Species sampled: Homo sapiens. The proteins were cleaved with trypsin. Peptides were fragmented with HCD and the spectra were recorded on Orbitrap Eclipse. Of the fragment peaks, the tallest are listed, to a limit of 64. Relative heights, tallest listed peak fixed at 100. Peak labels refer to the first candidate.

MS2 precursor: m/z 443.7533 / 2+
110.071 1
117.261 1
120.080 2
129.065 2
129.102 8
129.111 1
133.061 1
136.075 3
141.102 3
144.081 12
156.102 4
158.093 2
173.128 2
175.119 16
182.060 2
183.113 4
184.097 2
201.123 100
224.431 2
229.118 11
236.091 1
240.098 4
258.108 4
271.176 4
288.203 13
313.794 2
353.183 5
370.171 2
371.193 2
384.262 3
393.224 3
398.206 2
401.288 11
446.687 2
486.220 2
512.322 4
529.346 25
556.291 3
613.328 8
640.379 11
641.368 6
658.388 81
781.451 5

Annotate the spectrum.
158.093  y1-NH3
175.119  y1
201.123  a2
229.118  b2
240.098  int. EQ-H2O
258.108  int. EQ
271.176  y2-NH3
288.203  y2
353.183  int. IEQ-H2O
371.193  int. IEQ
384.262  y3-NH3
401.288  y3
486.220  b4
512.322  y4-NH3
529.346  y4
640.379  y5-H2O
641.368  y5-NH3
658.388  y5

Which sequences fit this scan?
DIEQIIR
Confidence: high, 99%

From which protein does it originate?
NF-kappa-B-repressing factor (NKRF, O15226), residues 605 to 611.

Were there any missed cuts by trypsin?
Count: 0.